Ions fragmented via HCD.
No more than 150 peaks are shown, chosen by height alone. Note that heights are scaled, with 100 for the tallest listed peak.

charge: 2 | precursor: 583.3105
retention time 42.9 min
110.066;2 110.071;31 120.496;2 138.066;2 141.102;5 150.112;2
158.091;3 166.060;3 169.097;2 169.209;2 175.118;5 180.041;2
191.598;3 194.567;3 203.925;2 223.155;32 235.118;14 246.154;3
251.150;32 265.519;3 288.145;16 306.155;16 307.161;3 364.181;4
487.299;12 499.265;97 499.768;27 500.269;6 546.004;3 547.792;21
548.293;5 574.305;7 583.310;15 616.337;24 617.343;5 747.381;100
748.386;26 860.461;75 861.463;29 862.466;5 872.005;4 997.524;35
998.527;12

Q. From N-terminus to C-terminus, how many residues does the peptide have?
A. Peptide length = 10 residues.

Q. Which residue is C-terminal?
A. That is arginine (R).

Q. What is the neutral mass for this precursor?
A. The m/z less the proton mass (1.00728), all multiplied by 2, is 1164.606 Da.

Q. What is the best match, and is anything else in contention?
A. APHLMEQLAR 0.99

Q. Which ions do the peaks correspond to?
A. 747.381: y6, 499.265: y8^2, 860.461: y7, 997.524: y8, 251.150: internal-HL, 223.155: internal-HL-CO, 110.071: immonium H, 861.463: y7 13C, 499.768: y8^2 13C, 748.386: y6 13C, 616.337: y5, 547.792: y9^2, 306.155: b3, 288.145: b3-H2O, 583.310: p^2, 235.118: internal-PH, 487.299: y4, 998.527: y8 13C, 574.305: p-H2O^2, 500.269: y8^2 13C2, 141.102: a2, 175.118: y1, 548.293: y9^2 13C, 617.343: y5 13C, 862.466: y7 13C2, 307.161: b3 13C, 246.154: y2, 158.091: y1-NH3, 169.097: b2

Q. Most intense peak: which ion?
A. The peak at m/z 747.381 is y6: the last 6 residues (MEQLAR), charge 1+.